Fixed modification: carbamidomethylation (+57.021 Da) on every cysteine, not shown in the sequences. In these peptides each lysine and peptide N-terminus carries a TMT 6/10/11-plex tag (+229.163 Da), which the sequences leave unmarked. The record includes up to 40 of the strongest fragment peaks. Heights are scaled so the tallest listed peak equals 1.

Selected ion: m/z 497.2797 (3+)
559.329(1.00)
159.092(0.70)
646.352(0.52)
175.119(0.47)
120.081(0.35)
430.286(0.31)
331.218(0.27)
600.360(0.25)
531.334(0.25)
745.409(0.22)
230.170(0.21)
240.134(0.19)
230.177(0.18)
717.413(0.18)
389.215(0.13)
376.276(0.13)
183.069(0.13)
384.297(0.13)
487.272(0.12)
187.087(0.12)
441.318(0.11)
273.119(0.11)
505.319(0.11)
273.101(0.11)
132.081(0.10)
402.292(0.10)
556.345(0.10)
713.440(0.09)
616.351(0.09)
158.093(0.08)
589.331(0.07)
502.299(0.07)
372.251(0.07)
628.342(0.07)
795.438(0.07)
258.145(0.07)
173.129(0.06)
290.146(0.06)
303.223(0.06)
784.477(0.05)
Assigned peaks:
- 158.093: y1-NH3
- 159.092: imm W
- 175.119: y1
- 230.170: whole tag
- 240.134: GSL-H2O internal
- 258.145: GSL internal
- 273.119: y2-NH3
- 290.146: y2
- 303.223: a1
- 331.218: b1
- 389.215: y3
- 402.292: a2
- 430.286: b2
- 502.299: y4
- 531.334: a3
- 559.329: b3
- 589.331: y5
- 628.342: y6-H2O
- 646.352: y6
- 717.413: a4
- 745.409: b4
Shortlist:
* TVEWVGSLVDR - 99%
PTMs: only the fixed ones | Molecular formula: C64[13C]4H109N16[15N]O20 | Error: +2.2 ppm | Intensity explained: 69% | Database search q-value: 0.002

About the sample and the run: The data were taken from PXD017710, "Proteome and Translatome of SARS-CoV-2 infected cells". Sample origin: Homo sapiens. The sample: run type: fraction series; material: cells; fraction: 5. The peptides result from digestion with trypsin. The spectra come from Q Exactive HF, and fragmentation was by HCD.